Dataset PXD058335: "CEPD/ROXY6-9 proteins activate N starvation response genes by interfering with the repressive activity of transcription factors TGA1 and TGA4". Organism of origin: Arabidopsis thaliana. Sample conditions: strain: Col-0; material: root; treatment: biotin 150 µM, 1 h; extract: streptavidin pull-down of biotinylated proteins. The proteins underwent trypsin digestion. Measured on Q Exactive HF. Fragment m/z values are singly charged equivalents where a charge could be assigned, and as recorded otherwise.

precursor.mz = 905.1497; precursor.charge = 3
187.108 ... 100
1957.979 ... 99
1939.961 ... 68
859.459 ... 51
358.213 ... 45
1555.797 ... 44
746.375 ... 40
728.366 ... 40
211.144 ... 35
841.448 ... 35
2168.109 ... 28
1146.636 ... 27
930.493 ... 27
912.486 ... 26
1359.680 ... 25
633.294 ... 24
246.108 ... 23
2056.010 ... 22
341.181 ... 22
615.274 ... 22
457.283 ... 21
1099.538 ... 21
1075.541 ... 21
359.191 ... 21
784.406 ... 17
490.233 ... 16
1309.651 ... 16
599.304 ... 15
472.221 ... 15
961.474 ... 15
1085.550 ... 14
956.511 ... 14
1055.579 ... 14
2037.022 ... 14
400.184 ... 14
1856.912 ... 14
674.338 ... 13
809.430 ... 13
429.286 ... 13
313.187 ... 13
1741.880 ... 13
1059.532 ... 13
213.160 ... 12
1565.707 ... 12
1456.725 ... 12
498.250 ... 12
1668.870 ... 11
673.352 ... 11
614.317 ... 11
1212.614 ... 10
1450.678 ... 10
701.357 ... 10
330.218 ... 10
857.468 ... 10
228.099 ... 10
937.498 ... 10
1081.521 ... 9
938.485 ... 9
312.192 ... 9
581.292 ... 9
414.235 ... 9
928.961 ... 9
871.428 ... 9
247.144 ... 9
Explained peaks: 187.108: y2; 246.108: b3; 359.191: b4; 490.233: b5; 633.294: b6; 746.375: b7; 859.459: b8; 930.493: b9; 1059.532: b10; 1359.680: b13; 1456.725: b14; 1555.797: b15; 1741.880: b17; 1856.912: b18; 928.961: b18^2; 1957.979: b19; 2168.109: b21; 228.099: b3-H2O; 341.181: b4-H2O; 472.221: b5-H2O; 615.274: b6-H2O; 728.366: b7-H2O; 841.448: b8-H2O; 912.486: b9-H2O; 1939.961: b19-H2O; 2037.022: b20-H2O; 1075.541: b21-H2O^2; 211.144: internal PL; 213.160: internal VI; 247.144: internal FV; 312.192: internal TPL; 358.213: internal PLF; 457.283: internal PLFV; 599.304: internal PVSVDT
Proposed sequence: SGTIME(me)LLAEDGKPVSVDTPLFVIAP
Confidence in the match: 0.90
Modifications: methylation on E6
Molecular formula: C123H201N27O39S
Monoisotopic mass: 2712.4296 Da
Precursor error: -0.8 ppm
Explained intensity: 72%
Bond coverage: 16 of 25
Precursor neutral mass: 2712.427 Da
Order not shown by the fragments: S1-T3, D11-K13, S16-V17, P20-L21, F22-I24, A25-P26